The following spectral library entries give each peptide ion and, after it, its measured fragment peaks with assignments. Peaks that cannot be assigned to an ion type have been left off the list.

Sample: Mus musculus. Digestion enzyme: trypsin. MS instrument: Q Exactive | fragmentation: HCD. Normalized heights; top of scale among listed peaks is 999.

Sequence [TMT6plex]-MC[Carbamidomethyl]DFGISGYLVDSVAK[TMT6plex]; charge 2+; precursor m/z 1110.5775
120.081	44	imm F
136.076	119	imm Y
230.170	999	tag ion
308.124	27	internal-SGY
333.216	121	a1
361.211	191	b1
376.276	418	y1
447.313	360	y2
493.247	64	a2
521.243	99	b2
546.382	73	y3
633.414	413	y4
636.269	586	b3
748.441	93	y5
755.343	28	a4
783.337	84	b4
840.359	225	b5
847.510	66	y6
925.449	68	a6
953.443	81	b6
960.594	40	y7
1040.473	25	b7
1097.500	37	b8
1098.498	43	b8 iso1
1180.676	21	y9
1181.685	25	y9 iso1
1260.560	27	b9
1267.712	37	y10
1268.715	54	y10 iso1
1373.643	19	b10
Certainty: 99%

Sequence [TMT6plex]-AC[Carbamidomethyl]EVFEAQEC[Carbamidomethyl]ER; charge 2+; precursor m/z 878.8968
102.055	68	imm E
112.088	55	imm R-NH3
120.081	163	imm F
133.043	84	imm C(cam)
158.093	111	y1-NH3
175.119	480	y1
200.103	56	internal-AQ
230.171	999	tag ion
258.109	55	internal-QE
262.086	63	internal-C[Carbamidomethyl]E-CO
272.070	67	internal-C[Carbamidomethyl]E-H2O
273.213	262	a1
277.119	92	internal-FE
287.135	24	y2-NH3
290.081	148	internal-C[Carbamidomethyl]E
301.208	384	b1
304.162	67	y2
433.243	168	a2
447.166	71	y3-NH3
461.239	216	b2
464.193	257	y3
562.286	284	a3
590.281	747	b3
593.235	46	y4
661.356	199	a4
689.349	522	b4
721.293	44	y5
792.331	292	y6
808.426	69	a5
836.417	299	b5
870.385	39	prec-NH3++
921.373	81	y7
937.466	63	a6
965.461	343	b6
1036.498	140	b7
1068.442	116	y8
1164.553	51	b8
1167.512	123	y9
1293.596	59	b9
1296.551	66	y10
1456.594	80	y11
1457.585	87	y11 iso1
Certainty: 99%

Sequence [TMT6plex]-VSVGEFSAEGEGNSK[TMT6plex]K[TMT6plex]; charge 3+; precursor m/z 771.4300
120.081	95	imm F
187.071	25	internal-GE
230.171	999	tag ion
301.245	214	a1
329.239	305	b1
376.275	148	y1
388.276	39	a2
416.272	176	b2
487.346	46	a3
487.803	27	y5-NH3++
496.320	177	y5++
515.339	104	b3
572.360	38	b4
589.351	94	y7++
701.405	241	b5
765.753	41	prec-NH3+++
806.441	29	y11++
848.475	29	b6
899.471	36	y13++
935.499	51	b7
988.528	31	b8-H2O
991.630	46	y5
Certainty: 99%